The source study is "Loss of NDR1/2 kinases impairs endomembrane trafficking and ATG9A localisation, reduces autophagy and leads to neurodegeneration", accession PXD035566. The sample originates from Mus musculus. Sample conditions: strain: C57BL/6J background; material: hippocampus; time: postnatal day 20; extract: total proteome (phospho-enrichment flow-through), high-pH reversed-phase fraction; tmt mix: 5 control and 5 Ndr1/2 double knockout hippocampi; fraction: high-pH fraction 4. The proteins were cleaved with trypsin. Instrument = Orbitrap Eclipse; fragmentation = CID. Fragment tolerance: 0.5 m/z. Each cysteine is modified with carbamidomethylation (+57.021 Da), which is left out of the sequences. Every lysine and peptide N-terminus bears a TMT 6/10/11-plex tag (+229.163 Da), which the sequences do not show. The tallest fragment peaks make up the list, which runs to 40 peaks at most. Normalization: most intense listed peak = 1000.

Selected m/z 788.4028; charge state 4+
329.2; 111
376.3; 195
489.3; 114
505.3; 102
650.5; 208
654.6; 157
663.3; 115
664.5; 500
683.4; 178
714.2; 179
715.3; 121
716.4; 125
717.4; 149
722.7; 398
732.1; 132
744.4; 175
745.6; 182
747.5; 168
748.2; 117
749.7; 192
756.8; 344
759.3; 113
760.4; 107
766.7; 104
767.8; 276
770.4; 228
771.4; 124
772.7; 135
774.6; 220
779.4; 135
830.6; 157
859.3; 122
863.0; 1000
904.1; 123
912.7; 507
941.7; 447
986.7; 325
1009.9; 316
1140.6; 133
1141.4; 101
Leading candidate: VPMNTVDFGHVTEEW[Trp->Kynurenin]RDLQSAEK (likely, 80%); else something unlisted (long shot, 20%)
Peak identities:
376.3  y(1) +K
505.3  y(2) +E
663.3  y(4) +SA
748.2  y(10)^2
863.0  y(12)^2 +TE
912.7  y(13)^2 +V
1009.9  y(15)^2 +GH
722.7  y(16)^3 +F
1140.6  y(17)^2 +D
941.7  y(22)^3
329.2  b(1) +V
772.7  b(5)
986.7  b(7) +VD
664.5  b(10)^2 +FGH
714.2  b(11)^2 +V
774.6  y(5)-NH3
654.6  b(4)-NH3 or y(14)^3